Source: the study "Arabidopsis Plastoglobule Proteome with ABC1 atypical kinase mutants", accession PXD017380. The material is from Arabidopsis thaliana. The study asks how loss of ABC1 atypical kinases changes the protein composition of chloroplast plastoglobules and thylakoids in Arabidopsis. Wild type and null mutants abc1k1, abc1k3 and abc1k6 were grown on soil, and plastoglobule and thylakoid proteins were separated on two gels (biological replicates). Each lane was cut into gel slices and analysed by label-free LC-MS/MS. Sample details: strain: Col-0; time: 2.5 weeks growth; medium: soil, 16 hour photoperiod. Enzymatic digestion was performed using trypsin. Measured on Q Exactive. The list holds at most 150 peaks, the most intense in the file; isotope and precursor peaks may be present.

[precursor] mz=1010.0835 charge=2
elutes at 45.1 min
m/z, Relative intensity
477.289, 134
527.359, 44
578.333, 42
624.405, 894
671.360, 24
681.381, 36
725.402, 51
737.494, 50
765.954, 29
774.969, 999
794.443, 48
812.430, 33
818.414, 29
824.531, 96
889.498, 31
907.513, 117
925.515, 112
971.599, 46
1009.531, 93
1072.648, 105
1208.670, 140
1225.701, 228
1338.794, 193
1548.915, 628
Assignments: y5 at 527.359 | y6 at 624.405 | y7 at 737.494 | y8 at 824.531 | y9 at 971.599 | y10 at 1072.648 | y11 at 1225.701 | y12 at 1338.794 | y14 at 1548.915 | y14^2 at 774.969 | b6 at 681.381 | y9-H2O^2 at 477.289 | y11-NH3 at 1208.670 | y14-H2O^2 at 765.954 | int. PLIH[Oxidation]T at 578.333 | int. PLIH[Oxidation]TF at 725.402
Interpretation: VIEEPLIH[Oxidation]TFSLPPALVK
Confidence in the match: strong, 90%
Lower-ranked matches: nothing close
PTMs: oxidation on H8
Formula: C96H155N21O26
Calculated mass: 2018.1452 Da
Precursor error: +3.6 ppm
Matched intensity: 88%
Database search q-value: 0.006
Residues the ladder does not order: V1-E4, P5-L6, P14-K18